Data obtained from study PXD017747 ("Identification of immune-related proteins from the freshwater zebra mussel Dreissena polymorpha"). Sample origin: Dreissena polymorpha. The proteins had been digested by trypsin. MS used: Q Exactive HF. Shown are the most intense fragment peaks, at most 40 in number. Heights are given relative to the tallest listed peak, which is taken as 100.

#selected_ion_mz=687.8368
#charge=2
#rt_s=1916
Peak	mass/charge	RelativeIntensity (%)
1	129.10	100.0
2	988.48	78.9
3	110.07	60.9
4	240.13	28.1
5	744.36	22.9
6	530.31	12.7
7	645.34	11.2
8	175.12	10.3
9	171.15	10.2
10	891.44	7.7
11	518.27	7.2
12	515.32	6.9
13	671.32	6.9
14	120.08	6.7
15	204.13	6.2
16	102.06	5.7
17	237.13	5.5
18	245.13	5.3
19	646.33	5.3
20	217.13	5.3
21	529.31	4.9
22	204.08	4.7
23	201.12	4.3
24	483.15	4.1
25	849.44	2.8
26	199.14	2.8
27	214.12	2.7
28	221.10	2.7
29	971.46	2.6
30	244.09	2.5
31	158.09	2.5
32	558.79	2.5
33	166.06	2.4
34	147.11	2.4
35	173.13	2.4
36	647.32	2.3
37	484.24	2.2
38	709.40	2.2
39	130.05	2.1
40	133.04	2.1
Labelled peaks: {"102.06": "a1", "120.08": "immonium F", "130.05": "b1", "158.09": "y1-NH3", "175.12": "y1", "484.24": "b4", "518.27": "y5", "558.79": "y10 2+", "744.36": "y7", "891.44": "y8", "971.46": "y9-NH3", "988.48": "y9"}
Leading candidate: [Acetyl]-SEKPFPESQGAR (prob. 99%)
PTMs: acetylation on the N-terminus
Chemical formula: C59H91N17O21
Mass error: +1.1 ppm
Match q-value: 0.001
From protein: Cystathionine beta-synthase (DPMN_058196, A0A9D4C1J5)
Organism: Dreissena polymorpha
Observed mass: 1373.659 Da
Residues whose order the peaks leave open: P6-E7, S8-A11